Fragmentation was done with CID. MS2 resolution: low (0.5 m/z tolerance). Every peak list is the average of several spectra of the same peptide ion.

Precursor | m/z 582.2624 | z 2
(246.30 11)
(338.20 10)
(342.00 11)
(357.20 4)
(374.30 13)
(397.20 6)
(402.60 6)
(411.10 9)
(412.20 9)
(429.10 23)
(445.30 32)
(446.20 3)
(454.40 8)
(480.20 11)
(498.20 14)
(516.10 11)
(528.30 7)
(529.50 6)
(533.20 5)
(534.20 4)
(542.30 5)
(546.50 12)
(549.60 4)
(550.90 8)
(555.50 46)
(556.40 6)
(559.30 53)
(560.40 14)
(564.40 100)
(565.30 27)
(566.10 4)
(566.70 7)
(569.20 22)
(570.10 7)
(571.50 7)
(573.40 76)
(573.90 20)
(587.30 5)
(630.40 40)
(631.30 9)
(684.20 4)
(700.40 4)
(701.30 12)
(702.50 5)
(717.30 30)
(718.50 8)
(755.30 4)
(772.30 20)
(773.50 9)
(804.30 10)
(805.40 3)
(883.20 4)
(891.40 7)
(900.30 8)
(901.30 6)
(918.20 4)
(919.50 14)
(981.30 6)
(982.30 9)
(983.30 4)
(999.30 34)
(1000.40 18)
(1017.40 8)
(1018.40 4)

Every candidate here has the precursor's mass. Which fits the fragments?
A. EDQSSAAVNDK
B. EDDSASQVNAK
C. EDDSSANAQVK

C, which is EDDSSANAQVK.

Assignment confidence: 99%
Peaks accounted for: y2 (246.30), b3-H2O (342.00), y3-NH3 (357.20), y3 (374.30), b4-H2O (429.10), y4 (445.30), y4 M+1 (446.20), b5-H2O (516.10), b5 (534.20), y5-NH3 (542.30), y5 (559.30), y5 M+1 (560.40), parent-H2O^2 (573.40), b6-H2O (587.30), y6 (630.40), y6 M+1 (631.30), y7-NH3 (700.40), b7-H2O (701.30), y7 (717.30), b8-H2O (772.30), b9-H2O (900.30), y9 (919.50), b10 (1017.40), b10 M+1 (1018.40)